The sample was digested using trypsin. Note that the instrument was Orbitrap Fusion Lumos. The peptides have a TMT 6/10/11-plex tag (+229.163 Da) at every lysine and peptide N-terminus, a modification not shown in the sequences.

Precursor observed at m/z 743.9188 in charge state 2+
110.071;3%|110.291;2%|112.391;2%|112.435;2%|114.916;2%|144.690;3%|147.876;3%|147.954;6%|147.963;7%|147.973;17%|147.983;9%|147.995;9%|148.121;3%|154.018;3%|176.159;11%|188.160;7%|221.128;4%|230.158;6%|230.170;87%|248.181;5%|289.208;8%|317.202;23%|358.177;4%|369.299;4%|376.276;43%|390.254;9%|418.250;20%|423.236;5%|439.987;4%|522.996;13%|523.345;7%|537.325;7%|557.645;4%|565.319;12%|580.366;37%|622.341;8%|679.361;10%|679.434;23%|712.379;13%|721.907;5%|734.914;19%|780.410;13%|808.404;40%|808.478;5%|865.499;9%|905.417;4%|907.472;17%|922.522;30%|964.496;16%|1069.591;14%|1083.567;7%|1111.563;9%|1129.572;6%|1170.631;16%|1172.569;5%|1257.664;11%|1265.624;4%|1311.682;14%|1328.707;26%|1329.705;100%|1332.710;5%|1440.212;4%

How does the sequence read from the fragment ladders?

The precursor ion at m/z 743.9188 carries charge 2+, so its neutral mass is 1485.823 Da.

y-ion ladder, read starting at the C-terminus, from H2O plus a proton (19.018):
y1 376.276: +357.258 = K(+229.16)
y2 523.345: +147.069 = F
y3 580.366: +57.021 = G
y4 679.434: +99.068 = V
y5 808.478: +129.044 = E
y6 865.499: +57.021 = G
y7 922.522: +57.023 = G
y8 1069.591: +147.069 = F
y9 1170.631: +101.040 = T
Remaining mass between the last y ion and MH+: 316.20 = S with the terminal +229.16

b ladder as read from the N-terminus, with a proton (1.007) as the base:
b1 317.202: +316.195 = S with the terminal +229.16
b2 418.250: +101.048 = T
b3 565.319: +147.069 = F
b4 622.341: +57.022 = G
b5 679.361: +57.020 = G
b6 808.404: +129.043 = E
b7 907.472: +99.068 = V
b8 964.496: +57.024 = G
b9 1111.563: +147.067 = F
Going from the last b ion to the whole peptide (MH+ minus water): 357.26 = K(+229.16)

Calculated mass 1485.823 Da; matched peptide STFGGEVGFK.

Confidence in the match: 99%
Marked peaks: tag ion at 230.170, a1 at 289.208, b1 at 317.202, y1 at 376.276, a2 at 390.254, b2 at 418.250, y2 at 523.345, a3 at 537.325, b3 at 565.319, y3 at 580.366, b4 at 622.341, b5 at 679.361, y4 at 679.434, precursor-H2O²⁺ at 734.914, a6 at 780.410, b6 at 808.404, y5 at 808.478, y6 at 865.499, b7 at 907.472, y7 at 922.522, b8 at 964.496, y8 at 1069.591, a9 at 1083.567, b9 at 1111.563, y9 at 1170.631